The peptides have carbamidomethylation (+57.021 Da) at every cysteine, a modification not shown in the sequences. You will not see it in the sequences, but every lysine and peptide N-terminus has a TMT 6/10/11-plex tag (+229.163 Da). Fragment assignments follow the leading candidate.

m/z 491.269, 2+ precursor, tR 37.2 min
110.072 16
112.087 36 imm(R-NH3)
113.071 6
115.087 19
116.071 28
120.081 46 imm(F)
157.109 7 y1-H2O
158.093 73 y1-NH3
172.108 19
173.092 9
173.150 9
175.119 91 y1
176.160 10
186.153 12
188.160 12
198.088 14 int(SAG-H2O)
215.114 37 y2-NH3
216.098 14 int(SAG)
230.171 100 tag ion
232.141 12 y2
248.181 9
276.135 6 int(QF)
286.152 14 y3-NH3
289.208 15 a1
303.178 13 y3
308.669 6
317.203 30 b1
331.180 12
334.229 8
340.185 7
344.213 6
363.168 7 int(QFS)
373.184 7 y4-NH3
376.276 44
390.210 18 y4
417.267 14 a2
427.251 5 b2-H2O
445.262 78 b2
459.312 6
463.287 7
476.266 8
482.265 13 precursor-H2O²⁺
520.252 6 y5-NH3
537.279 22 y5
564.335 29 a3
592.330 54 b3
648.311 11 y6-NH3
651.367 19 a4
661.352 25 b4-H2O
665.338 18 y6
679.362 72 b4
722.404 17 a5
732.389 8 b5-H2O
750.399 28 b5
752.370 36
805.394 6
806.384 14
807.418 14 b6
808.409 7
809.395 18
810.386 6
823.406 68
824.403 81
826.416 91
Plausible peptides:
1) SQFSAGR (0.99)
PTMs: only the fixed ones
Elemental formula: C39[13C]4H69N12[15N]O13
Calculated monoisotopic mass: 980.5242 Da
Stretches of unproven order: none

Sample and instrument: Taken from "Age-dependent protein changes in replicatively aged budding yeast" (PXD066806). The biological material was derived from Saccharomyces cerevisiae. Experimental condition: strain: BY4743 (diploid); material: isolated nuclei. Proteolysis was carried out with trypsin. The experiment used Q Exactive as its mass spectrometer.